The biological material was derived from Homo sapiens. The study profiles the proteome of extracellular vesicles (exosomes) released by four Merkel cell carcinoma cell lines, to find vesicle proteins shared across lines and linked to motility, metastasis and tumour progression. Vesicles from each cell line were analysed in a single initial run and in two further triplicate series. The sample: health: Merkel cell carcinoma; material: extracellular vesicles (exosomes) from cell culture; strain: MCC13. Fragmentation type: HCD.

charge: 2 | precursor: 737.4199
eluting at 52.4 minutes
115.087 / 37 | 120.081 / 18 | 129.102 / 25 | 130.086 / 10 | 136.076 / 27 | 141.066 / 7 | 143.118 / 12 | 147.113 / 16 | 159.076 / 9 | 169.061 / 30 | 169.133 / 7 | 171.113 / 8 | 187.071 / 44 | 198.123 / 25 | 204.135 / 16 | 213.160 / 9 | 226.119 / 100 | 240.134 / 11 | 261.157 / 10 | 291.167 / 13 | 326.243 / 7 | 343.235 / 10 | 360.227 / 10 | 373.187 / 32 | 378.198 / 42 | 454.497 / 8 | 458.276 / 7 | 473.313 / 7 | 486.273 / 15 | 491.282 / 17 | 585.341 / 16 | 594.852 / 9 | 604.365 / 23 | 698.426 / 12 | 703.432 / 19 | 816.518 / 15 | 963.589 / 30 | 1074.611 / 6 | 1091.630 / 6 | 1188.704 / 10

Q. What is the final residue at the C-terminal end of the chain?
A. K = lysine.

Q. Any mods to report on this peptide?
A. None.

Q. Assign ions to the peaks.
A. y1 +K 147.113, y2 +G 204.135, y3 +S 291.167, y4 +S 378.198, y5 +I 491.282, y6 +L 604.365, y7 +V 703.432, y8 +L 816.518, y9 +F 963.589, y11 +PQ 1188.704, y11^2+ 594.852, b2 +EG 187.071, y1-H2O 129.102, y1-NH3 130.086, y10-NH3 1074.611, b2-H2O 169.061, a2 159.076, int. PQ-CO 198.123, int. LV 213.160, int. PQ 226.119, int. FL 261.157, int. LVL 326.243, int. FLV 360.227, int. PQF 373.187, int. FLVL 473.313, int. PQFL 486.273, int. PQFLV 585.341, int. PQFLVL 698.426, imm F 120.081

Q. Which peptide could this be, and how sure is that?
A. EGVPQFLVLISSGK 0.99

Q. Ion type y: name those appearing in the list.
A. y1, y2, y3, y4, y5, y6, y7, y8, y9 and y11.